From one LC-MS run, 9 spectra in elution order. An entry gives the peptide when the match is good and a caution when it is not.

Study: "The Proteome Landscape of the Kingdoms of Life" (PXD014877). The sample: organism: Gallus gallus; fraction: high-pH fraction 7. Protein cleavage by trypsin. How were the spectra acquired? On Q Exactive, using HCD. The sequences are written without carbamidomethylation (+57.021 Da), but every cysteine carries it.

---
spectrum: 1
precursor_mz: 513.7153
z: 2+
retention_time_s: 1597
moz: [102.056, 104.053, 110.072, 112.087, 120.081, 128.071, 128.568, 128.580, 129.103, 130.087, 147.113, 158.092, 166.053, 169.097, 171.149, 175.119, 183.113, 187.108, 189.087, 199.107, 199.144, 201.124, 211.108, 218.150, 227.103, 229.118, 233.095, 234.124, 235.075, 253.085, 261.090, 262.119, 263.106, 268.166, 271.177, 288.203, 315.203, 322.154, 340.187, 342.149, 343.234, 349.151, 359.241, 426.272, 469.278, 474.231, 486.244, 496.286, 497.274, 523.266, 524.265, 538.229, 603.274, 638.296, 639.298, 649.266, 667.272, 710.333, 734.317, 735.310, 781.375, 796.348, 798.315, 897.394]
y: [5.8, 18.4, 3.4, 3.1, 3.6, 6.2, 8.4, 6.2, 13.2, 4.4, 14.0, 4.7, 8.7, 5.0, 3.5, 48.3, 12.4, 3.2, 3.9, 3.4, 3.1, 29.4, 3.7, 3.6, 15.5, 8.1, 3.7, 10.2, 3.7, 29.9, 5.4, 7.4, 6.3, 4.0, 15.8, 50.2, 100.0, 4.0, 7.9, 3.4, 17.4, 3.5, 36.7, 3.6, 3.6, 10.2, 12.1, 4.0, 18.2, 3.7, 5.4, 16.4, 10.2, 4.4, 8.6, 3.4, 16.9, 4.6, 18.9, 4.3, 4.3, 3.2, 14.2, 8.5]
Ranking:
1) EVMESEM[Oxidation]R (very likely, 95%)
Precursor error: +0.3 ppm
Fragment ions:
* 102.056 = a1
* 104.053 = immonium M
* 112.087 = immonium R-NH3
* 158.092 = y1-NH3
* 175.119 = y1
* 201.124 = a2
* 211.108 = b2-H2O
* 229.118 = b2
* 322.154 = y2
* 342.149 = b3-H2O
* 474.231 = y4-CH4SO
* 538.229 = y4
* 603.274 = y5-CH4SO
* 649.266 = y5-H2O
* 667.272 = y5
* 734.317 = y6-CH4SO
* 798.315 = y6

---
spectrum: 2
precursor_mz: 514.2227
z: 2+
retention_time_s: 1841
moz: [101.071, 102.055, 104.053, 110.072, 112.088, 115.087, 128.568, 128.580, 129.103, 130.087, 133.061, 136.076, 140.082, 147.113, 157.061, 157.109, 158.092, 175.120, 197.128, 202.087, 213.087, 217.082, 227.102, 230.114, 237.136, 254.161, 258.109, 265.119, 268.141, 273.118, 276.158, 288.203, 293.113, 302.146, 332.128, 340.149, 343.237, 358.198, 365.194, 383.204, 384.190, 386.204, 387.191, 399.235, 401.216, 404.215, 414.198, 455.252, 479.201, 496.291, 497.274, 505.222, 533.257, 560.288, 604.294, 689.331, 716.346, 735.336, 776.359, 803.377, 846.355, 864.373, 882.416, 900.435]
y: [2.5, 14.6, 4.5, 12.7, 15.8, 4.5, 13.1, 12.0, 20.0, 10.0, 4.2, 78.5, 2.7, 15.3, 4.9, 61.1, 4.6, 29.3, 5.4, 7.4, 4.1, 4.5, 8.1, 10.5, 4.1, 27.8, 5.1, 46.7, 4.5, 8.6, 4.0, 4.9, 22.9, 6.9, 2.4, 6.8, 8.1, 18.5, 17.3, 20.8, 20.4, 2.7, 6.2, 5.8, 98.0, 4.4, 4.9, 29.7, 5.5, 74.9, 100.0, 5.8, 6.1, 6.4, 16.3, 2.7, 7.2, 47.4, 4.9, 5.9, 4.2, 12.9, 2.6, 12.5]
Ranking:
1) YEMAEQEK (near certain, 99%)
Precursor error: -1.9 ppm
Fragment ions:
* 101.071 = immonium Q
* 102.055 = immonium E
* 104.053 = immonium M
* 129.103 = y1-H2O
* 130.087 = y1-NH3
* 136.076 = immonium Y
* 147.113 = y1
* 265.119 = a2
* 276.158 = y2
* 293.113 = b2
* 332.128 = int(EMA)
* 386.204 = y3-H2O
* 387.191 = y3-NH3
* 404.215 = y3
* 505.222 = parent-H2O(2+)
* 533.257 = y4
* 604.294 = y5
* 735.336 = y6
* 864.373 = y7

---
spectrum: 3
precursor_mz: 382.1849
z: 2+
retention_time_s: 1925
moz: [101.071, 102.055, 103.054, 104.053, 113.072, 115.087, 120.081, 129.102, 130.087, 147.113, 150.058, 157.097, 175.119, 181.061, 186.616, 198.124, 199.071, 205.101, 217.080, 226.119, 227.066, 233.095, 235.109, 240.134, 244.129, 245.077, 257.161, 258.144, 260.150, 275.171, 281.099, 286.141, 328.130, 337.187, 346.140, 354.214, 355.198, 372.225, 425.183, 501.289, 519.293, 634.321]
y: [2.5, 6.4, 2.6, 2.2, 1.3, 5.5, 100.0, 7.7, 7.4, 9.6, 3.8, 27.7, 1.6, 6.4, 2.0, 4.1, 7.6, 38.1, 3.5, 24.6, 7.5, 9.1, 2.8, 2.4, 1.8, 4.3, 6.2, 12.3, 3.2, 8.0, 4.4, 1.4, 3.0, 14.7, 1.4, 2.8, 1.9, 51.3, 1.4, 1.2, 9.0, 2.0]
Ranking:
1) DEFPAGK (toss-up, 60%)
2) anything else (toss-up, 40%)
Fragment ions:
* 102.055 = immonium E
* 120.081 = immonium F
* 129.102 = y1-H2O
* 130.087 = y1-NH3
* 147.113 = y1
* 186.616 = y4(2+)
* 217.080 = a2
* 226.119 = int(PAG)
* 227.066 = b2-H2O
* 245.077 = b2
* 257.161 = y3-H2O
* 258.144 = y3-NH3
* 260.150 = y5(2+)
* 275.171 = y3
* 354.214 = y4-H2O
* 355.198 = y4-NH3
* 372.225 = y4
* 519.293 = y5

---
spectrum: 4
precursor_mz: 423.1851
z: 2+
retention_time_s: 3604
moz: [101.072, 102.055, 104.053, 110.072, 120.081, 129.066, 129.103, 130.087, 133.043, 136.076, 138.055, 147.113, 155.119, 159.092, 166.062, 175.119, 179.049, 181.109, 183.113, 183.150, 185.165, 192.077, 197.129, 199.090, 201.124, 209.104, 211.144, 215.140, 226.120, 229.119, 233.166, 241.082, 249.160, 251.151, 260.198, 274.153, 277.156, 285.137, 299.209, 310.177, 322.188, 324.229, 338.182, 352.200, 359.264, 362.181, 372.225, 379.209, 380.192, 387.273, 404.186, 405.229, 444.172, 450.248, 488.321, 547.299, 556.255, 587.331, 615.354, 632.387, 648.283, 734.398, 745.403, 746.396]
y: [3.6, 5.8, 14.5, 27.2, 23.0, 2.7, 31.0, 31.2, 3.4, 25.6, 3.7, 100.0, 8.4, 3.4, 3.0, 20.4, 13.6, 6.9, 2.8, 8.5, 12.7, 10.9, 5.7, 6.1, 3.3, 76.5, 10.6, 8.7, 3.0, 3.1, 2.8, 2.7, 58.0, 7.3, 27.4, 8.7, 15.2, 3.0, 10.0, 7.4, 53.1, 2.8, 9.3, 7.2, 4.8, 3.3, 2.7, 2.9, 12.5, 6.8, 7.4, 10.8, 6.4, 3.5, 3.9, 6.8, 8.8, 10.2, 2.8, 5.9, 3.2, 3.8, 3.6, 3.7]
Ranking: no reliable match

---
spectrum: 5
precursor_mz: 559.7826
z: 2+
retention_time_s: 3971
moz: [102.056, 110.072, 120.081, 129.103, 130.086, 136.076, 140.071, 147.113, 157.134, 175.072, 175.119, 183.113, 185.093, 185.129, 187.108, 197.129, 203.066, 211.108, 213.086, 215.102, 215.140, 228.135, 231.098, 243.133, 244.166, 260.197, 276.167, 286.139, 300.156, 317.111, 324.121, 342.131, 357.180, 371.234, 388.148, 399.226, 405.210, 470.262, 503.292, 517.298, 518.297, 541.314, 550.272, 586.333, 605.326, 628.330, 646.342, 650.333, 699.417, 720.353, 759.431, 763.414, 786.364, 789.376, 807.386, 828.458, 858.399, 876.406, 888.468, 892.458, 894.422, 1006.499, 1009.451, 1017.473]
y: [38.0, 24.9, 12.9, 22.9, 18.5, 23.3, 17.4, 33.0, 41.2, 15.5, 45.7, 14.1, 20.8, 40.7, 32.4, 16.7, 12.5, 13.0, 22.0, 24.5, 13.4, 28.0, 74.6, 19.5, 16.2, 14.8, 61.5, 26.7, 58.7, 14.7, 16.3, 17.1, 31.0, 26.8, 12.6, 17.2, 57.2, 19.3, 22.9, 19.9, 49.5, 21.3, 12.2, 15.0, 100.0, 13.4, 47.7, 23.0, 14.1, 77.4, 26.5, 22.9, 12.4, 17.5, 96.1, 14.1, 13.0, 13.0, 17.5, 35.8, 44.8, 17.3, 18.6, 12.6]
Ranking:
1) ETELEQEIK (very likely, 95%)
Precursor error: +0.3 ppm
Source protein: Rab11 family-interacting protein 3 (RAB11FIP3, A0A8V0Z654)
Fragment ions:
* 102.056 = a1
* 129.103 = y1-H2O
* 130.086 = y1-NH3
* 147.113 = y1
* 213.086 = b2-H2O
* 231.098 = b2
* 260.197 = y2
* 342.131 = b3-H2O
* 517.298 = y4
* 628.330 = y5-H2O
* 646.342 = y5
* 759.431 = y6
* 888.468 = y7
Likely interfering peptide: LADVASNDSSDSLETR (3+, m/z 560.60): y1 175.119, b2 185.129, y2 276.167, b3 300.156, b4 399.226, y3 405.210, b5 470.262, y4 518.297, y5 605.326, y6 720.353, b8 786.364, y7 807.386, y8 894.422, y9 1009.451

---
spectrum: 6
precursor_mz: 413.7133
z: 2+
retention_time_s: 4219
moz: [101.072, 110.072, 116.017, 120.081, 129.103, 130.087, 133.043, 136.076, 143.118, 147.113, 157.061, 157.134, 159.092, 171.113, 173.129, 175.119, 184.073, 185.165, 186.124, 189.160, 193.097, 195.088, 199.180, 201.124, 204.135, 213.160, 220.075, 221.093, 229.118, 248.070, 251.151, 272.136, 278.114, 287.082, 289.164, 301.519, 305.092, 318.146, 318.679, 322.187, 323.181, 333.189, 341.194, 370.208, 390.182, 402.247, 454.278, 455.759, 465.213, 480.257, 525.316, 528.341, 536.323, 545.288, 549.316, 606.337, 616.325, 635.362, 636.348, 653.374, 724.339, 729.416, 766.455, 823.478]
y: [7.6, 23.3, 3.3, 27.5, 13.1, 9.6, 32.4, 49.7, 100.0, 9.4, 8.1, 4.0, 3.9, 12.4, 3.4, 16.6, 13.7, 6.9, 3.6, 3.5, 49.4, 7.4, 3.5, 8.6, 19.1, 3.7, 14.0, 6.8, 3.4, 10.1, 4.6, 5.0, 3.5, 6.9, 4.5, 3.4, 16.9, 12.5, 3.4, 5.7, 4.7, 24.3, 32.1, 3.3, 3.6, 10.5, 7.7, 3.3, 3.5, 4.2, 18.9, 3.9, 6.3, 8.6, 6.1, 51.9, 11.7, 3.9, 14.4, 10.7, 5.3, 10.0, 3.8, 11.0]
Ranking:
1) YGGFLNR (likely, 80%)
2) anything else (long shot, 20%)
Fragment ions:
* 120.081 = immonium F
* 136.076 = immonium Y
* 175.119 = y1
* 193.097 = a2
* 221.093 = b2
* 272.136 = y2-NH3
* 278.114 = b3
* 289.164 = y2
* 402.247 = y3
* 549.316 = y4
* 606.337 = y5
Likely interfering peptide: GICSGLQAIHGK (3+, m/z 414.22): y1 147.113, b2 171.113, y2 204.135, y3 341.194, y4 454.278, y5 525.316, y6 653.374, y7 766.455, y8 823.478

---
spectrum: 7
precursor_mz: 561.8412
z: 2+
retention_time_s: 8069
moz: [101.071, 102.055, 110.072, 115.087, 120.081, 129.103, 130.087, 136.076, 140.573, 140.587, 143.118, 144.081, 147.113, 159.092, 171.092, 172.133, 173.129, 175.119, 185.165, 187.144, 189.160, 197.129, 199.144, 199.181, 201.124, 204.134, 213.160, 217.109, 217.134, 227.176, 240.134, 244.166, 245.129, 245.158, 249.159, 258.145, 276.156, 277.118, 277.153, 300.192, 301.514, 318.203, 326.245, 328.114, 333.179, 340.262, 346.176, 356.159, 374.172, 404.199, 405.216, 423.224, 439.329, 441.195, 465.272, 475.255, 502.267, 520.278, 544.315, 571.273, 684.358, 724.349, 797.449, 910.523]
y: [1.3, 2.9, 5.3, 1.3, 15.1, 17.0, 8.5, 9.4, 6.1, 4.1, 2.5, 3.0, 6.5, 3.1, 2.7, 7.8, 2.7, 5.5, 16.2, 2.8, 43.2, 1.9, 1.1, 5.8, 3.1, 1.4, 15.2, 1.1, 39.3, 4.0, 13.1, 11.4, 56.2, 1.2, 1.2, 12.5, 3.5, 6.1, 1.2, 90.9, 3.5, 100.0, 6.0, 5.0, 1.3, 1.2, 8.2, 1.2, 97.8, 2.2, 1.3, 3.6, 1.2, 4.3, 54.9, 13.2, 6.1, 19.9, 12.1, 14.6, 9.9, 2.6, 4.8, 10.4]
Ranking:
1) IVLILPDDPK (very likely, 85%)
2) anything else (long shot, 15%)
Precursor error: -1.6 ppm
Source protein: Establishment of sister chromatid cohesion N-acetyltransferase 2 (ESCO2, A0A8V0YD25)
Fragment ions:
* 129.103 = y1-H2O
* 130.087 = y1-NH3
* 147.113 = y1
* 185.165 = a2
* 213.160 = b2
* 244.166 = y2
* 326.245 = b3
* 439.329 = b4
* 571.273 = y5
* 684.358 = y6
* 797.449 = y7
* 910.523 = y8

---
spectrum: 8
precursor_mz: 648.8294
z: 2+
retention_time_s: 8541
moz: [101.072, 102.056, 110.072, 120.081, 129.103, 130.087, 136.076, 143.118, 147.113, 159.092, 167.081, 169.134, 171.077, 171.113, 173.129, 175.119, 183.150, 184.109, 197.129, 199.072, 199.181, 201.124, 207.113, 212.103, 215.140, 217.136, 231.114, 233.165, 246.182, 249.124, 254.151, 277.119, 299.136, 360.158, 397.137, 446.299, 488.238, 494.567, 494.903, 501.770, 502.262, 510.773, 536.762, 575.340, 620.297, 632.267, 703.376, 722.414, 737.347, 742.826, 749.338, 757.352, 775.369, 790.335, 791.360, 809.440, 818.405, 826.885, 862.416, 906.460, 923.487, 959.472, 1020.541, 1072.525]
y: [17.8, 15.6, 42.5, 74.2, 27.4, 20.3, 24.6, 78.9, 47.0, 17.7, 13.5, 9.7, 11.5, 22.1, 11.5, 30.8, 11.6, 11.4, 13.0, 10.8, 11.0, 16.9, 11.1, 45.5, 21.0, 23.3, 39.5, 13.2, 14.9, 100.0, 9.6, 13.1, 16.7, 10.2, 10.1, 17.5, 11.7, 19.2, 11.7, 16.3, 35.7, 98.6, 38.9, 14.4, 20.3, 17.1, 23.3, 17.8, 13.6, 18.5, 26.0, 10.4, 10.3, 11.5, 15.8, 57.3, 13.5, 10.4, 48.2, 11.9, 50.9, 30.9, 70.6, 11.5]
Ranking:
1) EFPNSFESLVK (near certain, 98%)
Precursor error: +3.5 ppm
Source protein: MOB kinase activator 2 (MOB2, A0A1D5P6C3)
Fragment ions:
* 102.056 = a1
* 120.081 = immonium F
* 129.103 = y1-H2O
* 130.087 = y1-NH3
* 147.113 = y1
* 173.129 = int(SL-CO)
* 184.109 = int(PN-CO)
* 201.124 = int(SL)
* 212.103 = int(PN)
* 246.182 = y2
* 249.124 = a2
* 277.119 = b2
* 299.136 = int(PNS)
* 446.299 = y4
* 501.770 = y9-H2O(2+)
* 502.262 = y9-NH3(2+)
* 510.773 = y9(2+)
* 575.340 = y5
* 722.414 = y6
* 809.440 = y7
* 906.460 = y8-NH3
* 923.487 = y8
* 1020.541 = y9

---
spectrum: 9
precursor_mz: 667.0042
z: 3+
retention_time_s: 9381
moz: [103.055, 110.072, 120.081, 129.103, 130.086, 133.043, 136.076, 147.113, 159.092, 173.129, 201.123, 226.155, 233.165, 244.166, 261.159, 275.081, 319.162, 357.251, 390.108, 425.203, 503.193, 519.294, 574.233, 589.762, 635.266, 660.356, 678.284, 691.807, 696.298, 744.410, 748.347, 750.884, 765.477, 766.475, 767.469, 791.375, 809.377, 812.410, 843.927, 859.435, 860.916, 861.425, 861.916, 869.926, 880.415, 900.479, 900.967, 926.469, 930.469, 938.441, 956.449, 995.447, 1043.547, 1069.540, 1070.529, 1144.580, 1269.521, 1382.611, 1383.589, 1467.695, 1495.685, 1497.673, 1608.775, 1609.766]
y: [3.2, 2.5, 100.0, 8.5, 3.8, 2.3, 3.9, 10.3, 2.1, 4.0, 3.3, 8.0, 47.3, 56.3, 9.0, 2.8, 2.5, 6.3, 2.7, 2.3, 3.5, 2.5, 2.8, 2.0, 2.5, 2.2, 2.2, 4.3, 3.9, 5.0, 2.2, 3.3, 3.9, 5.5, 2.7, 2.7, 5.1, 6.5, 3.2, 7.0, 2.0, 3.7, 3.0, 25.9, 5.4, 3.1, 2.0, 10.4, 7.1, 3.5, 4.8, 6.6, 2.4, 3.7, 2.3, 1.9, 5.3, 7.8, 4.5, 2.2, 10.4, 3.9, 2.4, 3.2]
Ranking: no peptide assigned